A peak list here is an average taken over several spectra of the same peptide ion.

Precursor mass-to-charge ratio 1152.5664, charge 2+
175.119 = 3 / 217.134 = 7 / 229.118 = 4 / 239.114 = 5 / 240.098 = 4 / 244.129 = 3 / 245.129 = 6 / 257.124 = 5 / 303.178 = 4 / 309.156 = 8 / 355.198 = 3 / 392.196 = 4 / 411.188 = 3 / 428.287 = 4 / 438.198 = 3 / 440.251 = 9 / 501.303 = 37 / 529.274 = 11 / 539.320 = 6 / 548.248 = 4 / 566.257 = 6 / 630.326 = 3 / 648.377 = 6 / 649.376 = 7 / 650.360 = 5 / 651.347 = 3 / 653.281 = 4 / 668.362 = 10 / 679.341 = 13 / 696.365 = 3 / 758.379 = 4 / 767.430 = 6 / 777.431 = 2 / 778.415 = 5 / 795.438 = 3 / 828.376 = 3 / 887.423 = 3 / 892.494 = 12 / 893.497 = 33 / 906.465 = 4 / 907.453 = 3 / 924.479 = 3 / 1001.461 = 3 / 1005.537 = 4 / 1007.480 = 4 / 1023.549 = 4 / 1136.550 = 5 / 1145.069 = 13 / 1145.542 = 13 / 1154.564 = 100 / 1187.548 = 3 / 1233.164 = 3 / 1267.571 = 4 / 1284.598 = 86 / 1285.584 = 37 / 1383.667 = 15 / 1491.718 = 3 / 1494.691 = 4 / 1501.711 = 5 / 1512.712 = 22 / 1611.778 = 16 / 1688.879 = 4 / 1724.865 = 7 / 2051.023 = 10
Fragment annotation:
175.119  y1
303.178  y2
529.274  y4
630.326  y5
758.379  y6
887.423  y7
1001.461  y8
1187.548  y9
1284.598  y10
1383.667  y11
1512.712  y12
240.098  b2
438.198  b4
566.257  b5
679.341  b6
1267.571  y10-NH3
1494.691  y12-H2O
548.248  b5-H2O
309.156  a3
651.347  a6
440.251  int. PTQL
1285.584  y10 M+1
First choice: Q(pyro)QPTQLIEVPWNEQTPEQR (0.99)
Molecular formula: C101H154N28O34
Bonds covered: 15 of 18
Residues the ladder does not order: Q1-Q2, P3-T4, P16-E17

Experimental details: Source organism: Escherichia coli. Fragment ions were generated by HCD.